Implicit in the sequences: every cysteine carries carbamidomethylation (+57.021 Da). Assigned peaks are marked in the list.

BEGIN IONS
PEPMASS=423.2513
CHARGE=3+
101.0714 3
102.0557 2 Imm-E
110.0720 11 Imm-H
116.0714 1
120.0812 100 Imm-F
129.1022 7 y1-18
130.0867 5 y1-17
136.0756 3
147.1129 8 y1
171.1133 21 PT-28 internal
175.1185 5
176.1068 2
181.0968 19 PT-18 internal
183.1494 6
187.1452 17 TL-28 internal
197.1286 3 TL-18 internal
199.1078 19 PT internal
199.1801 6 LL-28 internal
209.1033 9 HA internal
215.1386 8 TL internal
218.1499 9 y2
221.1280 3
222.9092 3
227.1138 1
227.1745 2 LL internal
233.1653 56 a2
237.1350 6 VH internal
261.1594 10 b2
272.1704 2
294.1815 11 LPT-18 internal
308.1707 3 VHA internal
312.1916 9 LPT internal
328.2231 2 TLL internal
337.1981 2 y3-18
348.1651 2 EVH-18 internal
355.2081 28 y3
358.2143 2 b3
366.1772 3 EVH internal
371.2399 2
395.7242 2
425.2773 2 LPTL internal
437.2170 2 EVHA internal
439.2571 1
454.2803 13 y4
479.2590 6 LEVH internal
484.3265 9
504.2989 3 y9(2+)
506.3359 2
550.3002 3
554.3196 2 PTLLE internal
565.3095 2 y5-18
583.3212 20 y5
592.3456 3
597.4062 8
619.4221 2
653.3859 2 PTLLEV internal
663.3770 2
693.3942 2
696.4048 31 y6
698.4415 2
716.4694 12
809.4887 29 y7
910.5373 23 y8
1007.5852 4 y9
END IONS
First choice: FLPTLLEVHAK [secure, 99%]
PTMs: none | Calculated mass: 1266.7336 Da | Mass error: -1.2 ppm | Share of listed intensity explained: 87% | Protein: dihydroorotase (BJF96_g4470, A0A2J8CJX2) | Protein's organism: Verticillium dahliae | Precursor neutral mass: 1266.732 Da

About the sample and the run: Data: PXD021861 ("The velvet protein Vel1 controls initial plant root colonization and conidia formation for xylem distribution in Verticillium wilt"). The biological source of the sample is Verticillium dahliae JR2. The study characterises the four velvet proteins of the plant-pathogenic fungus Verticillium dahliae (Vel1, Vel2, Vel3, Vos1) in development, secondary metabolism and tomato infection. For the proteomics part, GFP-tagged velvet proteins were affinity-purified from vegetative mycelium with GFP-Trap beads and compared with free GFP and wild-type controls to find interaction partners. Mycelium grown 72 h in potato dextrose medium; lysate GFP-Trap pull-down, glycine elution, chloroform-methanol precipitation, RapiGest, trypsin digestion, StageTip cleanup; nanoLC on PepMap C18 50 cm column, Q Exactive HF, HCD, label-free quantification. Conditions of this sample: strain: JR2; material: mycelium; medium: potato dextrose medium; time: 72 h growth; extract: GFP-Trap affinity pull-down. Enzyme used for proteolysis: trypsin. The measurements were made on Q Exactive HF. Multiply charged fragments may be listed at their singly charged m/z, since the data were charge-deconvoluted.